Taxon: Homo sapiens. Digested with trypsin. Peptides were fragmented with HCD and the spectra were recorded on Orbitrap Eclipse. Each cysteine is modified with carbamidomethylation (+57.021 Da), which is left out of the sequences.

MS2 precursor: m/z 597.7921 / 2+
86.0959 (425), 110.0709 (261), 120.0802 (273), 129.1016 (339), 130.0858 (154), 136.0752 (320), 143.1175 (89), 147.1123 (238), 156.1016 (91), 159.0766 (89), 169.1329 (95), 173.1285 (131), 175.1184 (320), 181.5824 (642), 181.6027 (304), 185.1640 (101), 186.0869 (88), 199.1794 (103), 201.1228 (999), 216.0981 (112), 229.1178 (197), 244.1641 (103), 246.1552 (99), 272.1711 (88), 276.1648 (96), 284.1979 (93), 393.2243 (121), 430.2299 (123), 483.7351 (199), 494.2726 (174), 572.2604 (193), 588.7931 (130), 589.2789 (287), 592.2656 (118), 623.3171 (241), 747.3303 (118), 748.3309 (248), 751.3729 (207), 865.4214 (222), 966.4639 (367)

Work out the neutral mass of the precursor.
1193.570 Da, where the mass equals 2 times (m/z − 1.00728).

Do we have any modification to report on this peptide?
Modifications to report: none.

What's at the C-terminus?
Arginine (R)

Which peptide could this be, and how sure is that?
DITNQETFAR
Estimated confidence: confident, 99%

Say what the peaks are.
175.1184 → y1
246.1552 → y2
393.2243 → y3
494.2726 → y4
623.3171 → y5
751.3729 → y6
865.4214 → y7
966.4639 → y8
483.7351 → y8²⁺
229.1178 → b2
572.2604 → b5
201.1228 → a2
589.2789 → precursor-NH3²⁺
216.0981 → internal TN
86.0959 → immonium L/I
120.0802 → immonium F